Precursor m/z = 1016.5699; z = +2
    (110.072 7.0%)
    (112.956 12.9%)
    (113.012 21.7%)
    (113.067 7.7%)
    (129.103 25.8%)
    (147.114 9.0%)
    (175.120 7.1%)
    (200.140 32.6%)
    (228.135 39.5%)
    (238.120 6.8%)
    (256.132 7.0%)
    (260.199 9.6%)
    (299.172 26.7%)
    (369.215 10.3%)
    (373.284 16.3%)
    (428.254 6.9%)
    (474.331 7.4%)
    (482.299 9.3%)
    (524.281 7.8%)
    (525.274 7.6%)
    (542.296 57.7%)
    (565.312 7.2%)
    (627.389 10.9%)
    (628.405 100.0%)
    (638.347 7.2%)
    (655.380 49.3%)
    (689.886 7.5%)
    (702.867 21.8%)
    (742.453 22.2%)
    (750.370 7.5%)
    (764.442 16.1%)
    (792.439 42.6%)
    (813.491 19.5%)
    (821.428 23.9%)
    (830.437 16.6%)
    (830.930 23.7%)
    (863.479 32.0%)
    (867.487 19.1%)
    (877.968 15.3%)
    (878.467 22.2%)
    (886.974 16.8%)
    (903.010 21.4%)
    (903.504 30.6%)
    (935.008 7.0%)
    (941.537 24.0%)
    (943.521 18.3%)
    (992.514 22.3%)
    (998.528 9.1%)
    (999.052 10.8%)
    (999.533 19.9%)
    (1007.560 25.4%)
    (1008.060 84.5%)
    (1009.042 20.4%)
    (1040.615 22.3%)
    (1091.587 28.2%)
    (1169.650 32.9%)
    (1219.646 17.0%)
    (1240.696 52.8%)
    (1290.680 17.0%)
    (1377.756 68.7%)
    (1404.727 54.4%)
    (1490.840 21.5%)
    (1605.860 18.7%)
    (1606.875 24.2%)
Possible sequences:
1. NLAKDIHAEVQANPGTLIK [99%]
Error: +6.9 ppm
Intensity explained: 89%
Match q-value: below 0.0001
From protein: Phosphoenolpyruvate synthase (DVU_1833, Q72B07)
Location: 119-137
Taxon: Nitratidesulfovibrio vulgaris
Observed mass: 2031.125 Da
Order not fixed by the main ion series: N1-L2, P14-G15
Peak assignments: {"147.114": "y1", "260.199": "y2", "373.284": "y3", "474.331": "y4", "628.405": "y6", "742.453": "y7", "813.491": "y8", "941.537": "y9", "1040.615": "y10", "1169.650": "y11", "1240.696": "y12", "1377.756": "y13", "1490.840": "y14", "1605.860": "y15", "867.487": "y16++", "903.010": "y17++", "228.135": "b2", "299.172": "b3", "542.296": "b5", "655.380": "b6", "792.439": "b7", "863.479": "b8", "992.514": "b9", "1091.587": "b10", "1219.646": "b11", "1290.680": "b12", "1404.727": "b13", "702.867": "b13++", "830.437": "b16++", "886.974": "b17++", "943.521": "b18++", "129.103": "y1-H2O", "524.281": "b5-H2O", "525.274": "b5-NH3", "638.347": "b6-NH3", "821.428": "b16-H2O++", "877.968": "b17-H2O++", "878.467": "b17-NH3++", "935.008": "b18-NH3++", "200.140": "a2", "627.389": "a6", "764.442": "a7", "1007.560": "precursor-H2O++", "1008.060": "precursor-NH3++", "238.120": "internal PGT-H2O", "256.132": "internal PGT", "369.215": "internal PGTL", "428.254": "internal LAKD", "482.299": "internal PGTLI", "110.072": "H immonium", "903.504": "y17++ isotope", "1606.875": "y15 isotope"}

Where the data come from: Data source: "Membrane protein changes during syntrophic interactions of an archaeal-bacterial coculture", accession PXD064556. Species in the dataset: Nitratidesulfovibrio vulgaris str. Hildenborough and Methanococcus maripaludis S2. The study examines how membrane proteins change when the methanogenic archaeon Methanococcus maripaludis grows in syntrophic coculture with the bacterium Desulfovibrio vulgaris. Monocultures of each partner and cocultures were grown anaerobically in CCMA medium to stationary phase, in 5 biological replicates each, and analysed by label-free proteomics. The sample: material: whole cells; medium: CCMA medium, anaerobic, 37 °C; time: stationary phase. Protein cleavage by trypsin. Instrument used: Orbitrap Exploris 480. Fragmentation used: HCD.